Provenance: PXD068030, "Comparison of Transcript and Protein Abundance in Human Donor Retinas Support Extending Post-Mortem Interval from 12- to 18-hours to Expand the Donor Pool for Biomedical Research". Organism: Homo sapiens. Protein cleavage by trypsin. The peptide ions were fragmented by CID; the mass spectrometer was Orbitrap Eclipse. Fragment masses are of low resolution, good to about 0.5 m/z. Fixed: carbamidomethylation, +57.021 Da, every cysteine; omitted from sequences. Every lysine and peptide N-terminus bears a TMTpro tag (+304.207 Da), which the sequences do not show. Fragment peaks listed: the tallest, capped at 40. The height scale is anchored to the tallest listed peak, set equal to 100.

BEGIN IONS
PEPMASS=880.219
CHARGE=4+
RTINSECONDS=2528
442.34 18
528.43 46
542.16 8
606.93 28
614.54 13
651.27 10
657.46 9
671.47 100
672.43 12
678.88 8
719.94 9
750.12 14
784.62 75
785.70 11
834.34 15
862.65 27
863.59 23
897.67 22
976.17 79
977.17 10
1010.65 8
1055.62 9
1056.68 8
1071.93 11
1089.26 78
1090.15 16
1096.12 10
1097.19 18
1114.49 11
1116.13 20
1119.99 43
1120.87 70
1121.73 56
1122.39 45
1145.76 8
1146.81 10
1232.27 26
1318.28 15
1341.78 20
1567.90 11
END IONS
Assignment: KSCVEEPEPEPEAAEGDGDKK 0.99
PTMs: only the fixed ones
Elemental formula: C126[13C]28H249N29[15N]8O52S
Backbone bonds with an ion: 10 of 20
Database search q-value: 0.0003
Order not shown by the fragments: K1-E5, P9-E10, P11-E12, G16-D17, G18-D19
Ions assigned: y2^2+ (442.34), y4^2+ (528.43), b5^2+ (606.93), y6^2+ (614.54), y13^3+ (651.27), b6^2+ (671.47), y7^2+ (678.88), b7^2+ (719.94), y9^2+ (750.12), b8^2+ (784.62), b10^2+ (897.67), y13^2+ (976.17), b12^2+ (1010.65), y4 (1055.62), y15^2+ (1089.26), b17^2+ (1232.27), b19^2+ (1318.28), b6 (1341.78), b8 (1567.90)